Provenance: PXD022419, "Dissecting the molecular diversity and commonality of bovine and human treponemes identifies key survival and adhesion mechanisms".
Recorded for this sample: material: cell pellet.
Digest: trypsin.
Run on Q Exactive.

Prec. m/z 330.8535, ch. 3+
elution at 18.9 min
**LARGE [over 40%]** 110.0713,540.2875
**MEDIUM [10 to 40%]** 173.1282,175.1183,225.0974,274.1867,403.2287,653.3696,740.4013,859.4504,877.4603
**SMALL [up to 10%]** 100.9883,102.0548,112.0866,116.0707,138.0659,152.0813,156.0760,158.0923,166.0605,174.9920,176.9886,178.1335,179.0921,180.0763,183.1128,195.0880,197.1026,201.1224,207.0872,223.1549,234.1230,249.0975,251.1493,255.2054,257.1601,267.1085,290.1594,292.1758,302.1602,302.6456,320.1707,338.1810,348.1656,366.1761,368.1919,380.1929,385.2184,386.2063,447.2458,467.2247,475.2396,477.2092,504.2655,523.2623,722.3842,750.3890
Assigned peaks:
y(1)	175.12
y(2)	274.19
y(3)	403.23
y(4)	540.29
y(5)	653.37
y(6)	740.40
y(7)	877.46
b(2)	251.15
b(3)	338.18
y(1)-NH3	158.09
y(2)-NH3	257.16
y(3)-H2O	385.22
y(3)-NH3	386.21
y(4)-NH3	523.26
y(7)-H2O	859.45
b(3)-H2O	320.17
a(2)	223.15
internal-SI-CO	173.13
internal-SI-H2O	183.11
internal-HS-CO	197.10
internal-SI	201.12
internal-HS-H2O	207.09
internal-HS	225.10
internal-HE-H2O	249.10
internal-HE	267.11
internal-HEV-H2O	348.17
internal-HEV	366.18
internal-IHE	380.19
internal-SIHE	467.22
internal-HSIH	475.24
immonium E	102.05
immonium H	110.07
immonium R-NH3	112.09
Assignment: IHSIHEVR
Estimated confidence: 0.99
Modified residues: none
Monoisotopic mass: 989.5407 Da
Intensity explained: 84%
Bond coverage: 7 of 7
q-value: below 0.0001
From protein: Elongation factor G (fusA, A0AA87NRK8)
Location: 35-42
Precursor neutral mass: 989.539 Da
Residues whose order the peaks leave open: none